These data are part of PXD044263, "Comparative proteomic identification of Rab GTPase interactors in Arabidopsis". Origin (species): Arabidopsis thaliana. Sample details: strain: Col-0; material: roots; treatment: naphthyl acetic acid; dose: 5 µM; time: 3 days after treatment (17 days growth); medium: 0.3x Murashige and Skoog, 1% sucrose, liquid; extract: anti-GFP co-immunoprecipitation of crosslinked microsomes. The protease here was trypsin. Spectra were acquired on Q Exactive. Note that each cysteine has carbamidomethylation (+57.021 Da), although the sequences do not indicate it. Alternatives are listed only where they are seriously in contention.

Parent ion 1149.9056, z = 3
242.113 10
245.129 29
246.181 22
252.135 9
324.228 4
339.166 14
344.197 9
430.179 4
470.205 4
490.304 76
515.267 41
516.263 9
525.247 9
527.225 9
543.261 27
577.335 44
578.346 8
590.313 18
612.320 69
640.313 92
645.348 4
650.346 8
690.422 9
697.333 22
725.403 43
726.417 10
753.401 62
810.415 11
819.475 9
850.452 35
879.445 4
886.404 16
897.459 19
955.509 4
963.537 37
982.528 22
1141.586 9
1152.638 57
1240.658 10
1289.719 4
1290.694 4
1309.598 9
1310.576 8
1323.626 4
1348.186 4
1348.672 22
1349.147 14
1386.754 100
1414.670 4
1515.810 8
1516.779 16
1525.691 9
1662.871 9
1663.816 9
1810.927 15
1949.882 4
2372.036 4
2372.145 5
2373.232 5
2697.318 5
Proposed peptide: LPPGSMGLPIIGETCDFFEPHGLYEISPFVK
P(correct): 98%
PTMs: only the fixed ones
Monoisotopic mass: 3446.6931 Da
Share of listed intensity explained: 72%
Observed mass: 3446.695 Da
Stretches of unproven order: L1-G7, I11-F17, G22-L23, P28-F29, V30-K31
Fragment ions:
246.181 y2
490.304 y4
577.335 y5
690.422 y6
819.475 y7
982.528 y8
1152.638 y10
645.348 y11++
1386.754 y12
1515.810 y13
1662.871 y14
1348.186 y23++
640.313 b7
753.401 b8
850.452 b9
963.537 b10
612.320 a7
725.403 a8
242.113 int. PGS
245.129 int. PF
252.135 int. PPG
324.228 int. LPI
339.166 int. PPGS
344.197 int. PFV
430.179 int. PGSMG
470.205 int. PPGSM
543.261 int. PGSMGL
697.333 int. PHGLYE